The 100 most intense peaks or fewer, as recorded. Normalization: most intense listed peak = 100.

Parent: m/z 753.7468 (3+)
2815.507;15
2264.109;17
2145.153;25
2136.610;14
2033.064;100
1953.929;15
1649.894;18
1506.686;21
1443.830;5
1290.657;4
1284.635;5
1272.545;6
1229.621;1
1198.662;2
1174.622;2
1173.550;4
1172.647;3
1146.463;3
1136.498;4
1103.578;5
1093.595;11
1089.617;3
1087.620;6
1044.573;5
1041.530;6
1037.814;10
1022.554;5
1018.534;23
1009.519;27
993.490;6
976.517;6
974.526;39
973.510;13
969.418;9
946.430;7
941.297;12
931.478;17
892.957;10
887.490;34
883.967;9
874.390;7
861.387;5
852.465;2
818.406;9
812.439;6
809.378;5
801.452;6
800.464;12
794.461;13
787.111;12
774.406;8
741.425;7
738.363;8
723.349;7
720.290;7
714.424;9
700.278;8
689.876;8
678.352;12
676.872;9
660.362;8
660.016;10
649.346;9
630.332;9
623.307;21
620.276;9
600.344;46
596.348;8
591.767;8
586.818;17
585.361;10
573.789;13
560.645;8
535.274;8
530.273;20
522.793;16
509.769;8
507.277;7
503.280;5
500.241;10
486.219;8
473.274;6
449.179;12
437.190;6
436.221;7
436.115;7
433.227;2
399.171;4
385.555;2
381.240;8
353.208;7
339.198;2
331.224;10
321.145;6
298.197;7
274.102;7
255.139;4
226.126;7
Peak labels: y20 2033.064 | y5 600.344 | y9 974.526 | y8 887.490 | y15 1649.894 | b10 931.478 | y7 800.464 | b9 818.406 | y10 1087.620 | b11 1044.573 | b12 1172.647 | y16-NH3++ 852.465 | y11-NH3 1198.662
Best candidate: LLGPSAAADILQLSSSLPLQSR with a sodium ion in place of a proton (+21.982 Da); the site is not settled (tentative, 40%)

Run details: Organism(s): Mus musculus. Experimental condition: material: sperm from caudal epididymis; time: 8 weeks old; multiplexed genotypes: Tmem232 knockout and wild type. Protein digestion was performed with trypsin. The mass spectrometer used for acquisition was timsTOF Pro. The peak lists were processed by MaxQuant, which moves fragments of known charge to their 1+ m/z.